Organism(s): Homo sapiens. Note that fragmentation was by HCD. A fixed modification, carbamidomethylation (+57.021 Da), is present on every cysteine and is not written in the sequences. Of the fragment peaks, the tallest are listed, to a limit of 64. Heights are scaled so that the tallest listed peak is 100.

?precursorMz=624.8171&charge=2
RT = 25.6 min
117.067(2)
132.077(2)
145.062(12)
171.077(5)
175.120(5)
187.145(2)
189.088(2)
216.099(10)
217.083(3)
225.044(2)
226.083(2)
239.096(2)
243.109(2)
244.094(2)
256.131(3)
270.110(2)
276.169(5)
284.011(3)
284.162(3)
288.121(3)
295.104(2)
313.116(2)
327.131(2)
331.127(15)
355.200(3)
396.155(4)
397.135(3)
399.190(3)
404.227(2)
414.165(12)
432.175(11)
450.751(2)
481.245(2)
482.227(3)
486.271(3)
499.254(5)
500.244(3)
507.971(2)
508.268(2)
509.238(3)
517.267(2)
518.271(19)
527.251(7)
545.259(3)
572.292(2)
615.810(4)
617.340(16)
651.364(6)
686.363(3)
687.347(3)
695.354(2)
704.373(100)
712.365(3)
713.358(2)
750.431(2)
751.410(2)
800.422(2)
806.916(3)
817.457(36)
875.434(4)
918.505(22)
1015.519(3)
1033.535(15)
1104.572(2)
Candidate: SGADTISVNQTR [99%]
Mods: none; Elemental formula: C49H85N17O21; Precursor mass error: +7.2 ppm; Source protein: Rho GTPase-activating protein 7 (DLC1, Q96QB1); Taxon: Homo sapiens
Fragment annotation:
y(1) 175.120
y(2) 276.169
y(3) 404.227
y(4) 518.271
y(5) 617.340
y(6) 704.373
y(7) 817.457
y(8) 918.505
y(9) 1033.535
y(9)^2 517.267
y(10) 1104.572
b(2) 145.062
b(3) 216.099
b(4) 331.127
b(5) 432.175
b(6) 545.259
y(6)-H2O 686.363
y(6)-NH3 687.347
y(8)-H2O^2 450.751
y(9)-H2O 1015.519
y(9)-H2O^2 508.268
y(11)-H2O^2 572.292
b(4)-H2O 313.116
b(5)-H2O 414.165
b(6)-H2O 527.251
a(2) 117.067
prec-H2O^2 615.810
int. DT-CO 189.088
int. DT 217.083
int. NQ 243.109
int. GAD 244.094
int. ADT-H2O 270.110
int. ADT 288.121